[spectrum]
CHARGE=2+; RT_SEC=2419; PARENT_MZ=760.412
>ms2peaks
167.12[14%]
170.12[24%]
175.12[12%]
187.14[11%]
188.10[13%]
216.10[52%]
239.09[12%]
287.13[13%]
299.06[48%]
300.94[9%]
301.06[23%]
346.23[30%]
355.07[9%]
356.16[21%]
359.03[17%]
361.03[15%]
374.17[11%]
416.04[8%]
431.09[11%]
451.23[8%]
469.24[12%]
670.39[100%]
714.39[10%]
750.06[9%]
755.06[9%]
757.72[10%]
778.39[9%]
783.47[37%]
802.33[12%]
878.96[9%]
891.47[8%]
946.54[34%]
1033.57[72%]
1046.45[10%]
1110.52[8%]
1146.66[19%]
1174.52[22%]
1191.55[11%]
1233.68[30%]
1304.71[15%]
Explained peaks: y1 175.12, a2 188.10, b2 216.10, b3 287.13, b4-H2O 356.16, b4 374.17, b5-H2O 469.24, y5 670.39, y6 783.47, y7 946.54, y8 1033.57, y9 1146.66, y10 1233.68, y11 1304.71
Best candidate: NTASLSYLPK[hydroxyisobutyryl]SPR
Confidence: high
Other possibilities: nothing close
Formula: C67H110N18O22
Calculated mass: 1518.8042 Da
Explained intensity: 55%
Backbone bonds with an ion: 8 of 12
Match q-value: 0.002
Measured neutral mass: 1518.809 Da

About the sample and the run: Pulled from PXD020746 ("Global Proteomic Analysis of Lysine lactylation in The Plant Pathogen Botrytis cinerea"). The sample: organism: Botrytis cinerea; strain: B05.10; material: mycelium; genotype: wild type; medium: YEPD; extract: anti-lactyllysine enriched tryptic peptides. Proteolysis: trypsin. The mass spectrometer used was Q Exactive HF, with HCD as the fragmentation method.